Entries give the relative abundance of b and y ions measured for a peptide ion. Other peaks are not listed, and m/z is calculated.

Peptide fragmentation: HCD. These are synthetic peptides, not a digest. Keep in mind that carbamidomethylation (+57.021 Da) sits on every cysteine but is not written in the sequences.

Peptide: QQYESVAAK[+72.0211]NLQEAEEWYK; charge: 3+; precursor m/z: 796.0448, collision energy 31
147.113 844 <y1>
257.124 487 <b2>
310.176 962 <y2>
377.674 12 <y5^2>
413.193 19 <y6^2>
420.188 103 <b3>
496.255 943 <y3>
541.743 14 <y8^2>
549.230 226 <b4>
596.286 62 <b10^2>
598.285 26 <y9^2>
625.298 556 <y4>
636.262 161 <b5>
652.828 70 <b11^2>
655.307 28 <y10^2>
735.331 283 <b6>
754.341 453 <y5>
781.378 30 <b13^2>
806.368 280 <b7>
816.897 7 <b14^2>
825.378 739 <y6>
877.405 536 <b8>
881.418 10 <b15^2>
954.420 999 <y7>
1077.521 88 <b9>
1082.479 778 <y8>
1120.511 5 <b18^2>
1129.534 6 <y18^2>
1191.564 87 <b10>
1195.563 396 <y9>
1309.606 540 <y10>
1509.722 87 <y11>
1561.749 9 <b13>
1580.759 25 <y12>
1651.796 8 <y13>
1761.829 7 <b15>
1837.897 5 <y15>

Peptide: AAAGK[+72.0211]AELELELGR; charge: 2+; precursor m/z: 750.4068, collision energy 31
143.081 584 <b2>
175.119 245 <y1>
214.119 186 <b3>
232.140 623 <y2>
271.140 123 <b4>
336.172 3 <b7^2>
345.224 232 <y3>
457.235 18 <b9^2>
471.256 151 <b5>
474.267 244 <y4>
513.777 14 <b10^2>
542.293 34 <b6>
578.298 5 <b11^2>
587.351 212 <y5>
615.340 175 <y10^2>
671.336 76 <b7>
679.370 3 <y12^2>
716.394 412 <y6>
784.420 92 <b8>
829.478 452 <y7>
913.463 17 <b9>
958.520 819 <y8>
1029.557 999 <y9>
1229.674 116 <y10>
1268.673 43 <b12>
1286.695 368 <y11>
1357.732 42 <y12>
1428.769 5 <y13>

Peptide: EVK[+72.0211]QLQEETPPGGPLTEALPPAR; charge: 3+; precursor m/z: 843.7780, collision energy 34
175.119 360 <y1>
229.118 74 <b2>
246.156 32 <y2>
343.209 30 <y3>
429.234 87 <b3>
440.262 671 <y4>
553.346 98 <y5>
557.293 46 <b4>
624.383 144 <y6>
638.356 140 <y13^2>
670.377 73 <b5>
686.883 999 <y14^2>
733.362 30 <b13^2>
753.425 131 <y7>
854.473 163 <y8>
927.478 43 <b7>
1064.610 142 <y10>
1157.568 36 <b9>
1178.653 185 <y12>
1200.642 38 <y22^2>
1275.706 292 <y13>
1372.758 145 <y14>

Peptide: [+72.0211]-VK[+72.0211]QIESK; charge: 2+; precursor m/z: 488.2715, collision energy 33
147.113 264 <y1>
172.097 237 <b1>
234.145 893 <y2>
363.187 372 <y3>
372.213 447 <b2>
402.727 299 <y6^2>
476.271 595 <y4>
500.271 47 <b3>
604.330 625 <y5>
613.356 26 <b4>
742.398 15 <b5>
804.446 999 <y6>

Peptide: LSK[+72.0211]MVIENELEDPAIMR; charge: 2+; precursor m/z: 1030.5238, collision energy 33
175.119 139 <y1>
201.123 30 <b2>
306.159 93 <y2>
401.239 171 <b3>
419.243 16 <y3>
490.281 12 <y4>
532.280 82 <b4>
587.333 999 <y5>
631.348 46 <b5>
702.360 76 <y6>
831.403 61 <y7>
944.487 111 <y8>
1073.530 55 <y9>
1187.573 110 <y10>
1316.615 214 <y11>
1429.699 265 <y12>
1528.768 116 <y13>
1659.808 66 <y14>

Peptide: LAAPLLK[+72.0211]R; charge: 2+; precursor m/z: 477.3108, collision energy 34
175.119 181 <y1>
185.128 731 <b2>
256.166 77 <b3>
301.205 18 <y4^2>
349.732 622 <y5^2>
353.218 6 <b4>
375.235 81 <y2>
385.250 38 <y6^2>
488.319 404 <y3>
601.403 445 <y4>
698.456 999 <y5>
769.493 420 <y6>
840.530 257 <y7>

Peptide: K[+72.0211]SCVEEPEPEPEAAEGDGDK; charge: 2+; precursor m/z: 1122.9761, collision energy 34
288.155 556 <b2>
319.161 435 <y3>
491.210 705 <y5>
891.369 327 <y9>
988.422 999 <y10>
1214.517 834 <y12>
1440.613 674 <y14>

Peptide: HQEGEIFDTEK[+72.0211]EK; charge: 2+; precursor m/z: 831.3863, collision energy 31
147.113 576 <y1>
266.125 999 <b2>
276.155 165 <y2>
395.167 161 <b3>
421.196 11 <b7^2>
452.189 24 <b4>
476.271 250 <y3>
581.231 176 <b5>
605.314 113 <y4>
634.306 12 <y10^2>
694.315 199 <b6>
706.362 314 <y5>
762.857 17 <y12^2>
821.389 110 <y6>
841.384 51 <b7>
956.411 101 <b8>
968.457 174 <y7>
1081.541 87 <y8>
1267.605 48 <y10>
1386.617 4 <b11>
1396.648 36 <y11>
1524.706 12 <y12>